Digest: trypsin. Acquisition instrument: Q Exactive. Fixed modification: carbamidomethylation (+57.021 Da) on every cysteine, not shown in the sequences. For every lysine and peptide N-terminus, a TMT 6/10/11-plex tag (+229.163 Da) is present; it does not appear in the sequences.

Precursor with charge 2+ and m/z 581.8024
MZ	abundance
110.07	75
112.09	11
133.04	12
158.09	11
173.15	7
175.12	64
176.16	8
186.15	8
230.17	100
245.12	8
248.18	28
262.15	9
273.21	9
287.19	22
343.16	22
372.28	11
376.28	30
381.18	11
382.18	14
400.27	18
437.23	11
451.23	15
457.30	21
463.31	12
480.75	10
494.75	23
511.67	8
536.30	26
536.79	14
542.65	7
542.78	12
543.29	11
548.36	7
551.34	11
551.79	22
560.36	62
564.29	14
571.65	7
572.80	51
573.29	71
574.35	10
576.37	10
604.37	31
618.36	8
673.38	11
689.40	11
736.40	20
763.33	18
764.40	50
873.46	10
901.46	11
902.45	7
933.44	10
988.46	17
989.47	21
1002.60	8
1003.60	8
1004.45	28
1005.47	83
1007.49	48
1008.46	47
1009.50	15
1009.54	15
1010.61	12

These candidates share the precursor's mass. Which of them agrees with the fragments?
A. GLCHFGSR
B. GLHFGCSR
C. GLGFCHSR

The answer is GLGFCHSR, option C.

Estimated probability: 0.99
Peak annotations: 110.07: imm H, 112.09: imm R-NH3, 133.04: imm C(cam), 158.09: y(1)-NH3, 175.12: y(1), 230.17: whole tag, 245.12: y(2)-NH3, 262.15: y(2), 287.19: b(1), 372.28: a(2), 382.18: y(3)-NH3, 400.27: b(2), 451.23: b(6)++, 457.30: b(3), 494.75: b(7)++, 572.80: precursor-H2O++, 573.29: precursor-NH3++, 576.37: a(4), 604.37: b(4), 736.40: a(5), 763.33: y(6), 764.40: b(5), 873.46: a(6), 901.46: b(6)